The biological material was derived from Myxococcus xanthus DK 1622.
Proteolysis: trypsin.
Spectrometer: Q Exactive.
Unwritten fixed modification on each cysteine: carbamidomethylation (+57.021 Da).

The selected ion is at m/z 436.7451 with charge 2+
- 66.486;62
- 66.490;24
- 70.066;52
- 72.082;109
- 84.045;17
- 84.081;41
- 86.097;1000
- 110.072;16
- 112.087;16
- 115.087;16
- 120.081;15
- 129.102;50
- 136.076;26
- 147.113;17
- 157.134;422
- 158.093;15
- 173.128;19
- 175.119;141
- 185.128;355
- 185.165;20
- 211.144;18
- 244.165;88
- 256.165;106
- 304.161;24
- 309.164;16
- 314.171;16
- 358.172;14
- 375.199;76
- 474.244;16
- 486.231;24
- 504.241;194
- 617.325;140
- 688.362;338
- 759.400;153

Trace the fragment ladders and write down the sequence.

The precursor m/z of 436.7451 at charge 2+ translates to a neutral mass of 871.476 Da.

The y series goes from the C-terminus, and its starting value is water plus a proton (19.018):
y1 175.119: +156.101 = R
y2 304.161: +129.042 = E
y3 375.199: +71.038 = A
y4 504.241: +129.042 = E
y5 617.325: +113.084 = L/I
y6 688.362: +71.037 = A
y7 759.400: +71.038 = A
From the end of the y ladder to the whole peptide (MH+): 113.08 = L/I

b series, read from the N-terminus, beginning at a proton (1.007):
b2 185.128: +184.121 = a gap that could be A + L/I
b3 256.165: +71.037 = A

The peptide assignment is LAALEAER, for which the calculated mass is 871.476 Da. The mass differences alone cannot distinguish L from I.

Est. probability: 99%
Assigned peaks: [(175.119, "y1"), (304.161, "y2"), (375.199, "y3"), (504.241, "y4"), (617.325, "y5"), (309.164, "y5²⁺"), (688.362, "y6"), (759.400, "y7"), (185.128, "b2"), (256.165, "b3"), (158.093, "y1-NH3"), (358.172, "y3-NH3"), (486.231, "y4-H2O"), (157.134, "a2"), (314.171, "internal-ALE"), (84.045, "immonium E-H2O"), (86.097, "immonium L/I"), (112.087, "immonium R-NH3")]